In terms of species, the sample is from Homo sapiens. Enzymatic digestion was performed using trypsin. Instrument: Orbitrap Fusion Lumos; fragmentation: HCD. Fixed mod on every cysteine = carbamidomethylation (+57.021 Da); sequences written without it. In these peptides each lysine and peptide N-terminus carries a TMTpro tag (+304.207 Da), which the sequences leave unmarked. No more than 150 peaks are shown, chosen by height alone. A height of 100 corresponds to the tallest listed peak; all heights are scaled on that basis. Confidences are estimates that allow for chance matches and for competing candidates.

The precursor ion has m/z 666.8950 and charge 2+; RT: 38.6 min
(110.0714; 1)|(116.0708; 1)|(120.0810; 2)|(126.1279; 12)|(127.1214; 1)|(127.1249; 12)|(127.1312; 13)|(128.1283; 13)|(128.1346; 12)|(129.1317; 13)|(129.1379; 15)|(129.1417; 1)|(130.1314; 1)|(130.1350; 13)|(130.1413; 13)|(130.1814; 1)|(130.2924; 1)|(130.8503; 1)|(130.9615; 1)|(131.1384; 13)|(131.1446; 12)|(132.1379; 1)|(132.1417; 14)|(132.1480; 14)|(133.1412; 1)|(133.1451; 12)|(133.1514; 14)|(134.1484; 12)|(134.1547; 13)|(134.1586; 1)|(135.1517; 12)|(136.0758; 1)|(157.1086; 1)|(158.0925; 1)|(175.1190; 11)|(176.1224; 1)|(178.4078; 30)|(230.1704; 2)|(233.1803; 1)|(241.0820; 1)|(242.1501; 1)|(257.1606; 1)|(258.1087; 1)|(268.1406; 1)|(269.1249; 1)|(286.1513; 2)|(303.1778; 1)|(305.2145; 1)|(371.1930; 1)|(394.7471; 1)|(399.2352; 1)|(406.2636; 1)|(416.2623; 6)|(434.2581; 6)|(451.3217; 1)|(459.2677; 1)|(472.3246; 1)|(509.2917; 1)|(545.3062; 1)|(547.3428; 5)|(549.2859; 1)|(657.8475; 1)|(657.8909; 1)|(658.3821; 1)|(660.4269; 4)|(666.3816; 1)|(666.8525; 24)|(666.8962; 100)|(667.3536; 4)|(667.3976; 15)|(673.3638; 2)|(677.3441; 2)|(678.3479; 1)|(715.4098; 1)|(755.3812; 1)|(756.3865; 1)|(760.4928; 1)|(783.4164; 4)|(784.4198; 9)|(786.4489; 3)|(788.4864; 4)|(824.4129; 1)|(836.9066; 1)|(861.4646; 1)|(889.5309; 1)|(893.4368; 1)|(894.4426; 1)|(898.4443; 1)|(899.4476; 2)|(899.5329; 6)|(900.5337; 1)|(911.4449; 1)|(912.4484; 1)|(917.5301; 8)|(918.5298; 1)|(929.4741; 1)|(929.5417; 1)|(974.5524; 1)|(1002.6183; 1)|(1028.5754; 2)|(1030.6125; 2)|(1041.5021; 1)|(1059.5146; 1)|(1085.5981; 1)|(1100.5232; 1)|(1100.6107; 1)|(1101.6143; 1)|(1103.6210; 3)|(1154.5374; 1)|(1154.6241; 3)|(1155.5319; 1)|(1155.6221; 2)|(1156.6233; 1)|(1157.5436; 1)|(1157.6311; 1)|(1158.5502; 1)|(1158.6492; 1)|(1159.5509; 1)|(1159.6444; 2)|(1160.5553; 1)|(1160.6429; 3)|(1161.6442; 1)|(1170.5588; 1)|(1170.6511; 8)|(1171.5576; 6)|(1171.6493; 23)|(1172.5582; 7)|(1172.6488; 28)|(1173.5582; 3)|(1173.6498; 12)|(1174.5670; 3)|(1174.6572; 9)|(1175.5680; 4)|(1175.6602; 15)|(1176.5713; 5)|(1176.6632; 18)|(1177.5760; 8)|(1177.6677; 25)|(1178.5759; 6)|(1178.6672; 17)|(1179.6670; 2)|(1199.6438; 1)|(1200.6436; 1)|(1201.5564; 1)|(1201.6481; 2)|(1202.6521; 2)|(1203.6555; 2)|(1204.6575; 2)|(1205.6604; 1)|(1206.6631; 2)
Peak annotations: 175.12 = y1, 303.18 = y2, 416.26 = y3, 545.31 = y4, 673.36 = y5, 786.45 = y6, 899.53 = y7, 434.26 = b1, 547.34 = b2, 660.43 = b3, 788.49 = b4, 917.53 = b5, 1030.61 = b6, 157.11 = y1-H2O, 158.09 = y1-NH3, 286.15 = y2-NH3, 399.24 = y3-NH3, 406.26 = a1, 760.49 = a4, 889.53 = a5, 1002.62 = a6, 657.89 = p-H2O(2+), 658.38 = p-NH3(2+), 666.90 = p(2+), 371.19 = LQE internal, 305.21 = tag ion, 126.13 = reporter ion, 127.12 = reporter ion, 127.12 = reporter ion, 127.13 = reporter ion, 128.13 = reporter ion, 128.13 = reporter ion, 129.13 = reporter ion, 129.14 = reporter ion, 129.14 = reporter ion, 130.13 = reporter ion, 130.14 = reporter ion, 130.14 = reporter ion, 131.14 = reporter ion, 131.14 = reporter ion, 132.14 = reporter ion, 132.14 = reporter ion, 132.15 = reporter ion, 133.14 = reporter ion, 133.15 = reporter ion, 133.15 = reporter ion, 134.15 = reporter ion, 134.15 = reporter ion, 134.16 = reporter ion, 135.15 = reporter ion, 176.12 = y1 M+1, 667.40 = p(2+) M+1, 900.53 = y7 M+1, 918.53 = b5 M+1
First choice: EILQEIQR
Probability: 0.50
Runners-up: ELIQEIQR [0.50]
Neutral mass: 1331.775 Da
Likely interfering peptide: EDGAFSFVR, charge 2, m/z 666.35; its peaks: 549.29 = b2, 677.34 = b4, 783.42 = y7, 824.41 = b5, 898.44 = y8, 911.44 = b6